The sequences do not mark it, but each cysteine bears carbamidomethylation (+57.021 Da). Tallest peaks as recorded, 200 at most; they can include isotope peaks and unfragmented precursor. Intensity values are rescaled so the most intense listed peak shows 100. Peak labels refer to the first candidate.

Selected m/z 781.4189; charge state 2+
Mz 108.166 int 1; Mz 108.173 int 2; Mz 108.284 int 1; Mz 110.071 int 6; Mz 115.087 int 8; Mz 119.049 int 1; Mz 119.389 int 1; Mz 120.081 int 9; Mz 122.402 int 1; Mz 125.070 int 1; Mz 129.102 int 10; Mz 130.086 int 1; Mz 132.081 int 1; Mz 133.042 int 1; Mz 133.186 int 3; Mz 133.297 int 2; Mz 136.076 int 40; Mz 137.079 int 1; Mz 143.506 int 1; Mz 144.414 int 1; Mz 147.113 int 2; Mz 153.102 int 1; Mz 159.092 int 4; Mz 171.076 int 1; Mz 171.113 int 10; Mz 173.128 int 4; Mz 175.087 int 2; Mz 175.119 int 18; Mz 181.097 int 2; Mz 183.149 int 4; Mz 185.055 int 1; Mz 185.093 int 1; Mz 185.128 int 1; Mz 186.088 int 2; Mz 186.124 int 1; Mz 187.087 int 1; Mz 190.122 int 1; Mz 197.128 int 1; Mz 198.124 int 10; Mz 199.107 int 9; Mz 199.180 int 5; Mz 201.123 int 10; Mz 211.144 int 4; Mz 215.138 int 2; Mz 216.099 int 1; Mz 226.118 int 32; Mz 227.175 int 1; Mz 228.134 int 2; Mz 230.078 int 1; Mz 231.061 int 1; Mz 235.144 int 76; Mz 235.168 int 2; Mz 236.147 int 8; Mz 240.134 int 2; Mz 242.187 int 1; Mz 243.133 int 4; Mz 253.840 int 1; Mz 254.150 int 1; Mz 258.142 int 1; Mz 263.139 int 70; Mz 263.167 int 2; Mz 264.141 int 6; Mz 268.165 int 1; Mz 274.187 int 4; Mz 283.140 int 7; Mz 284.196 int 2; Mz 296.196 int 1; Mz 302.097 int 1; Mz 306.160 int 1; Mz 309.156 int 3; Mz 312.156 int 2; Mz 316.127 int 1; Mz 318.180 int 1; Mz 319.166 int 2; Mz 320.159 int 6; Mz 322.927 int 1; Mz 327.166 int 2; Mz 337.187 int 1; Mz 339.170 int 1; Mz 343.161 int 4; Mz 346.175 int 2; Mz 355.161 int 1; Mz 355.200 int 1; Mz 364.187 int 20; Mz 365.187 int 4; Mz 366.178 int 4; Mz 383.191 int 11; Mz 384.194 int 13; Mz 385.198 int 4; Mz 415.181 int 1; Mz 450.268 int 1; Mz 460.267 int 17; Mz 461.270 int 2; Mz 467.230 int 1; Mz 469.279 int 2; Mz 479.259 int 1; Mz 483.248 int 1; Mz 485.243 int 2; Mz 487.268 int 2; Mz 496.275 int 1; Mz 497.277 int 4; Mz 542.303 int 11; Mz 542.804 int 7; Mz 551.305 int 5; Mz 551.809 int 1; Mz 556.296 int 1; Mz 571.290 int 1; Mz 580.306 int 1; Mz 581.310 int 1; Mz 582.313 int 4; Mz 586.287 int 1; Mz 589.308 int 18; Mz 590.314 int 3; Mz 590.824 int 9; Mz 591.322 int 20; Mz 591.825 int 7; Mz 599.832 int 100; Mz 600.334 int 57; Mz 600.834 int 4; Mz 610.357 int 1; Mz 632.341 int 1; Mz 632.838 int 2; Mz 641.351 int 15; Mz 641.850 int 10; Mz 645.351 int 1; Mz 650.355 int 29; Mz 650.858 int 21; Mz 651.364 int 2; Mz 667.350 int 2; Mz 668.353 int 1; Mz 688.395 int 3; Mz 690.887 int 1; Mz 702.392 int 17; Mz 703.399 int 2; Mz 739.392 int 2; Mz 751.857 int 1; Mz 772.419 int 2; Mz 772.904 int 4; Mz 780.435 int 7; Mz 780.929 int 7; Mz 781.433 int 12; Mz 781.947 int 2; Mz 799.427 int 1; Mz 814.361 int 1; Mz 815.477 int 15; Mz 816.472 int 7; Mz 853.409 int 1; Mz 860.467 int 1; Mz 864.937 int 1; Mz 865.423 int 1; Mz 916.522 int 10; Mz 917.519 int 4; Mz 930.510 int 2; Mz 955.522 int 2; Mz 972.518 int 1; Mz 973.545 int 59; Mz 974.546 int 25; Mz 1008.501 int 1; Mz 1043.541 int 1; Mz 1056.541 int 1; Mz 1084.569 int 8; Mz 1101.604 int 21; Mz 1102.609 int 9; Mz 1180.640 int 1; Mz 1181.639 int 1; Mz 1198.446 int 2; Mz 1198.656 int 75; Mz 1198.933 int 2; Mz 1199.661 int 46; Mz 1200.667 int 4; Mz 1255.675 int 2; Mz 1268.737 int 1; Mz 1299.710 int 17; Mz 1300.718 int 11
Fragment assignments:
175.119 → y1 +R
274.187 → y2 +V
460.267 → y3 +W
702.392 → y5 +LE
815.477 → y6 +L
916.522 → y7 +T
1101.604 → y9 +QG
551.305 → y9^2
1198.656 → y10 +P
599.832 → y10^2
1299.710 → y11 +T
650.355 → y11^2
263.139 → b2 +YV
364.187 → b3 +T
542.303 → y9-18^2
1180.640 → y10-18
1181.639 → y10-17
590.824 → y10-18^2
591.322 → y10-17^2
641.351 → y11-18^2
690.887 → y12-18^2
346.175 → b3-18
571.290 → b5-18
955.522 → b9-18
1084.569 → b10-18
235.144 → a2
772.419 → prec-18^2
772.904 → prec-17^2
171.113 → internal TP-28
173.128 → internal VT-28
181.097 → internal TP-18
186.088 → internal QG
197.128 → internal TL-18
198.124 → internal PQ-28
199.107 → internal TP
199.180 → internal LL-28
201.123 → internal VT
215.138 → internal TL
226.118 → internal PQ
227.175 → internal LL
243.133 → internal LE
283.140 → internal PQG
309.156 → internal TPQ-18
316.127 → internal EW
327.166 → internal TPQ
610.357 → internal PQGTLL
136.076 → immonium Y
159.092 → immonium W
137.079 → immonium Y+i
236.147 → a2+i
264.141 → b2+i
365.187 → b3+i
461.270 → y3+i
542.804 → y9-18^2+i
551.809 → y9^2+i
591.825 → y10-17^2+i
600.334 → y10^2+i
600.834 → y10^2+2i
641.850 → y11-18^2+i
650.858 → y11^2+i
651.364 → y11^2+2i
703.399 → y5+i
917.519 → y7+i
1102.609 → y9+i
1199.661 → y10+i
1200.667 → y10+2i
1300.718 → y11+i
Proposed sequence: YVTPQGTLLEWVR (99%)
Monoisotopic mass: 1560.8300 Da
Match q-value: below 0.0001
Organism: Nematostella vectensis

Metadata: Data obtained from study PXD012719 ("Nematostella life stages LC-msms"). Source organism: Nematostella vectensis. Digested with trypsin. The measurements used Q Exactive as the mass spectrometer and HCD for fragmentation.